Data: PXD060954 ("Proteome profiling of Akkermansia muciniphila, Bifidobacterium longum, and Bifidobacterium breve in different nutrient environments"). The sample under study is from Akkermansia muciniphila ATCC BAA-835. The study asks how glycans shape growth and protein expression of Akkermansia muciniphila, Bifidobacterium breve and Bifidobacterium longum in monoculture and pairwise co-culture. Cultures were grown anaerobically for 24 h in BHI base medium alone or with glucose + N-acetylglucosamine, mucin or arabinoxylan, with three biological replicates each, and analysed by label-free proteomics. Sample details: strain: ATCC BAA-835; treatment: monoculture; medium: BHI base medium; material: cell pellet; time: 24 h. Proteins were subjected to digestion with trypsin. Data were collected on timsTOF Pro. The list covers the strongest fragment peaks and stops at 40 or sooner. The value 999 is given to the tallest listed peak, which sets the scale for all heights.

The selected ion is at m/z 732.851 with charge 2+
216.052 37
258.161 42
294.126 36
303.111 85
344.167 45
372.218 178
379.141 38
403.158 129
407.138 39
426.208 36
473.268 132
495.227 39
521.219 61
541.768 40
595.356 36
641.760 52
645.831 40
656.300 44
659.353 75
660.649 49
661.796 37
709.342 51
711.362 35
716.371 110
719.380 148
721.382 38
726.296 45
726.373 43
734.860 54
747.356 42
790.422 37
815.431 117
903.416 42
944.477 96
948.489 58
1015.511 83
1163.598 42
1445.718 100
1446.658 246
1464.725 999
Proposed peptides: {"AC(cam)AFAEVGWTPAGK": 0.99}
Modifications: carbamidomethylation on C2 | Formula: C66H97N17O19S | Cleavages seen: 8 of 13 | Observed mass: 1463.687 Da
Fragment ions:
216.052 37 ?
258.161 42 ?
294.126 36 ?
303.111 85 b3
344.167 45 ?
372.218 178 y4
379.141 38 internal C(cam)AF
403.158 129 ?
407.138 39 ?
426.208 36 ?
473.268 132 y5
495.227 39 ?
521.219 61 b5
541.768 40 ?
595.356 36 ?
641.760 52 ?
645.831 40 ?
656.300 44 ?
659.353 75 y6
660.649 49 ?
661.796 37 ?
709.342 51 ?
711.362 35 ?
716.371 110 y7
719.380 148 ?
721.382 38 ?
726.296 45 ?
726.373 43 ?
734.860 54 ?
747.356 42 ?
790.422 37 ?
815.431 117 y8
903.416 42 ?
944.477 96 y9
948.489 58 ?
1015.511 83 y10
1163.598 42 ?
1445.718 100 ?
1446.658 246 ?
1464.725 999 ?